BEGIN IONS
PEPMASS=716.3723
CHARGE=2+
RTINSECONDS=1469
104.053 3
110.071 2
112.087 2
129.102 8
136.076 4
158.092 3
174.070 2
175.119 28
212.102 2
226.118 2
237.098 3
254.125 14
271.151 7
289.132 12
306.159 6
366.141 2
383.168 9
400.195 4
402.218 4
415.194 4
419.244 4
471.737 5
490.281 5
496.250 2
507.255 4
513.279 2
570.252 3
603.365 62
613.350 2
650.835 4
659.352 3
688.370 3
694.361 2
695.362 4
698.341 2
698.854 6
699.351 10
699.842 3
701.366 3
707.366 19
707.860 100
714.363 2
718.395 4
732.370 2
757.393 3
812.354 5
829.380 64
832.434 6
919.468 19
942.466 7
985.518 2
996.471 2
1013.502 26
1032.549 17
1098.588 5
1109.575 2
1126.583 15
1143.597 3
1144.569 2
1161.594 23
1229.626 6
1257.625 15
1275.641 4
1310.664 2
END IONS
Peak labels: 175.12 -> y(1), 306.16 -> y(2), 419.24 -> y(3), 490.28 -> y(4), 603.37 -> y(5), 718.40 -> y(6), 832.43 -> y(7), 919.47 -> y(8), 1032.55 -> y(9), 1161.59 -> y(10), 659.35 -> y(11)++, 271.15 -> b(2), 400.20 -> b(3), 513.28 -> b(4), 829.38 -> b(7), 415.19 -> b(7)++, 942.47 -> b(8), 471.74 -> b(8)++, 1013.50 -> b(9), 507.26 -> b(9)++, 1126.58 -> b(10), 1257.63 -> b(11), 158.09 -> y(1)-NH3, 289.13 -> y(2)-NH3, 402.22 -> y(3)-NH3, 701.37 -> y(6)-NH3, 1144.57 -> y(10)-NH3, 650.84 -> y(11)-NH3++, 254.13 -> b(2)-NH3, 383.17 -> b(3)-NH3, 496.25 -> b(4)-NH3, 812.35 -> b(7)-NH3, 996.47 -> b(9)-NH3, 1098.59 -> a(10), 1229.63 -> a(11), 707.37 -> prec-H2O++, 707.86 -> prec-NH3++, 104.05 -> immonium M, 112.09 -> immonium R-NH3
Proposed peptides:
- NRELSNDLAIMR: 99%
Elemental formula: C58H102N20O20S
Error: +0.0 ppm
Cleavages seen: 11 of 11
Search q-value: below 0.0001
Protein match: Glycoside hydrolase family 57 (Amuc_1868, B2UN71)
Position in protein: 197-208
Order taken from the database: none

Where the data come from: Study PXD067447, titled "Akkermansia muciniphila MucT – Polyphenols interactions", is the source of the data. Biological source: Akkermansia muciniphila ATCC BAA-835. Enzyme used for proteolysis: trypsin. The measurements used Orbitrap Exploris 480 as the mass spectrometer and HCD for fragmentation.